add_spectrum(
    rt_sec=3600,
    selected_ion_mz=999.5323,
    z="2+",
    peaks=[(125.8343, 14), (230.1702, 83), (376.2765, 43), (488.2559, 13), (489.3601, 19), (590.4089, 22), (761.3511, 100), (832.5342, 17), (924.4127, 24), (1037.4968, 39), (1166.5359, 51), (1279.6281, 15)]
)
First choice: [+229.1629]-EEASDYLELETIK[+229.1629] (near certain, 99%)
Modifications: a TMT 6/10/11-plex tag on the N-terminus and a TMT 6/10/11-plex tag on K13
Chemical formula: C83[13C]8H146N16[15N]2O31
Precursor mass error: -5.5 ppm
Share of listed intensity explained: 97%
Cleavages seen: 9 of 12
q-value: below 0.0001
Protein's organism: Danio rerio
Assigned peaks:
m/z 230.1702: cleaved tag
m/z 376.2765: y1
m/z 488.2559: b2
m/z 489.3601: y2
m/z 590.4089: y3
m/z 761.3511: b5
m/z 832.5342: y5
m/z 924.4127: b6
m/z 1037.4968: b7
m/z 1166.5359: b8
m/z 1279.6281: b9

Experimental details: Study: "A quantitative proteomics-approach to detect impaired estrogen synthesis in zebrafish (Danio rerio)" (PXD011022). The sample was sourced from Danio rerio. The sample: material: testis; time: 21 days exposure. The digest was prepared with trypsin. The experiment used Q Exactive as its mass spectrometer.